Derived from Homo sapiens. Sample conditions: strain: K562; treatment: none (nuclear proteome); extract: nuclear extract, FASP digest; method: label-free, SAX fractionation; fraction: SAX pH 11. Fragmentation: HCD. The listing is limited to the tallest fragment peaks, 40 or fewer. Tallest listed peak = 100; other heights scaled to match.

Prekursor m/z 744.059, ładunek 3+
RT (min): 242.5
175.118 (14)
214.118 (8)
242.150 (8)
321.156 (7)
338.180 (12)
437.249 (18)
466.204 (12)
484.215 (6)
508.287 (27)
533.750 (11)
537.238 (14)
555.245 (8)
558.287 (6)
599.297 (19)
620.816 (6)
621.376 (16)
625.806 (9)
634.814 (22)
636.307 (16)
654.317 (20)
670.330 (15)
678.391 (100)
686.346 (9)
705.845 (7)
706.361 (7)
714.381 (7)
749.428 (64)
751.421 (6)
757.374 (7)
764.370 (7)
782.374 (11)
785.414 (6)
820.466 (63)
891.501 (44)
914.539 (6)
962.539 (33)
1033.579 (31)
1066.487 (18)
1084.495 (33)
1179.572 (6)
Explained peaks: 175.118 y1 | 214.118 int. AAA | 242.150 int. GIA | 321.156 y2-17 | 338.180 y2 | 437.249 y3 | 466.204 b7-18 | 484.215 b7 | 508.287 y4 | 537.238 b8-18 | 555.245 b8 | 621.376 y5 | 636.307 b9-18 | 654.317 b9 | 678.391 y6 | 749.428 y7 | 764.370 b11-18 | 782.374 b11 | 820.466 y8 | 891.501 y9 | 962.539 y10 | 1033.579 y11 | 1066.487 b15-18 | 1084.495 b15 | 1179.572 b16-18
Suggested sequence: GGGGPGTAVGATGSGIAAAAAGLAVYR
Posterior probability: 99%
Modified residues: none | Bonds covered: 16 of 26 | Organism: Homo sapiens | Order taken from the database: G1-T7, G10-A11, T12-G15